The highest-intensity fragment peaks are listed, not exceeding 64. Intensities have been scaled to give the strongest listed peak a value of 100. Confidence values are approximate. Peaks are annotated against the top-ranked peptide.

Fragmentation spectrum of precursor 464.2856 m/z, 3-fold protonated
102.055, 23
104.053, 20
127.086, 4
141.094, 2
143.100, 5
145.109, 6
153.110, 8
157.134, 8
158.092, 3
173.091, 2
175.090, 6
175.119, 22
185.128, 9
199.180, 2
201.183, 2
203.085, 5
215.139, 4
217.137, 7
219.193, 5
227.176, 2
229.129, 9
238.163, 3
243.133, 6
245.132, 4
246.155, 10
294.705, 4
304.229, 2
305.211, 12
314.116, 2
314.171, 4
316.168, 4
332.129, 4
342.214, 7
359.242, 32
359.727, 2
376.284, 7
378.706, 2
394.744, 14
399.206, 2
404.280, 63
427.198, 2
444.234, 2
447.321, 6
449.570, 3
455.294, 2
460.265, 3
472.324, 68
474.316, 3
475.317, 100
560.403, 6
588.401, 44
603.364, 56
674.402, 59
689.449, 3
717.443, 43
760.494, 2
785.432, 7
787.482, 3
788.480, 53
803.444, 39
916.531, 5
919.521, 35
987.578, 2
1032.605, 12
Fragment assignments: 175.119 y1 +R, 246.155 y2 +A, 359.242 y3 +L, 472.324 y4 +I, 603.364 y5 +M, 674.402 y6 +A, 803.444 y7 +E, 916.531 y8 +L, 404.280 b1 +[iTRAQ8plex]-V, 475.317 b2 +A, 588.401 b3 +L, 717.443 b4 +E, 788.480 b5 +A, 919.521 b6 +M, 1032.605 b7 +I, 158.092 y1-NH3, 229.129 y2-NH3, 342.214 y3-NH3, 455.294 y4-NH3, 785.432 y7-H2O, 376.284 a1, 447.321 a2, 560.403 a3, 689.449 a4, 157.134 int. AL-CO, 175.090 int. AM-CO, 185.128 int. AL, 199.180 int. IL-CO, 203.085 int. AM, 215.139 int. LE-CO, 217.137 int. MI-CO, 227.176 int. IL, 243.133 int. LE, 245.132 int. MI, 314.116 int. EAM-H2O, 314.171 int. ALE, 316.168 int. AMI, 332.129 int. EAM, 102.055 E immonium, 104.053 M immonium, 305.211 cleaved tag
Proposed sequence: [iTRAQ8plex]-VALEAMILAR
Confidence: 0.99
Formula: C55[13C]7H111N16[15N]O16S; Precursor error: +2.1 ppm; Matched intensity: 91%; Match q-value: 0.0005; Source protein: Ribulose bisphosphate carboxylase large chain (rbcL, Q9TK52); Protein's organism: Phaeodactylum tricornutum; Precursor neutral mass: 1389.835 Da

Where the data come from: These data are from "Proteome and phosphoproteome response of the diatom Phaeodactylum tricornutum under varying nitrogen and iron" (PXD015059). The sample under study is from Phaeodactylum tricornutum. Experimental condition: material: cells. Digestion enzyme: trypsin. The data come from LTQ Orbitrap Velos.